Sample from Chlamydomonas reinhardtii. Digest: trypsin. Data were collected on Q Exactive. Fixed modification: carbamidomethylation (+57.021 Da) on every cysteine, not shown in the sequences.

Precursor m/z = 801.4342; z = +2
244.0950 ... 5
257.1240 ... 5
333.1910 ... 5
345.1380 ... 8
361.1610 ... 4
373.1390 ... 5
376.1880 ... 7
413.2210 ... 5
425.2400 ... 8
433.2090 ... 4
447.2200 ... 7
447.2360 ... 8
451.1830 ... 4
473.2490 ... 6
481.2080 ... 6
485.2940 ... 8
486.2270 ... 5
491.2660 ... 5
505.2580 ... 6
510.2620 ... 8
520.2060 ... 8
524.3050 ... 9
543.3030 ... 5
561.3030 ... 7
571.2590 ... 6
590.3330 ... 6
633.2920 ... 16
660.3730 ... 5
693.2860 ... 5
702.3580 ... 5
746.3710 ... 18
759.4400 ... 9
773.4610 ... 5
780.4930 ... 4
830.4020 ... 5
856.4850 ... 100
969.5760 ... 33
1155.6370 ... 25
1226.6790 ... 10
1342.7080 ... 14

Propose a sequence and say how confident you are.
- FLDAGELPVVEVSAR (99%)

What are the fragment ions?
ion	m/z
int DAG	244.0950
y3	333.1910
int DAGE	373.1390
b3	376.1880
int PVVE	425.2400
b4	447.2200
y9 2+	485.2940
b5-H2O	486.2270
y5	561.3030
b6	633.2920
y6	660.3730
b7	746.3710
y7	759.4400
y8	856.4850
y9	969.5760
y11	1155.6370
y12	1226.6790

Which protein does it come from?
GTPase Der (CHLRE_03g172250v5, A0A2K3DX45), residues 518 to 532.

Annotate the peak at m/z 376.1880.
m/z 376.1880 is labelled b3, which refers to the first 3 residues (FLD), charge 1+.

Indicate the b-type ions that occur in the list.
b3, b4, b6 and b7.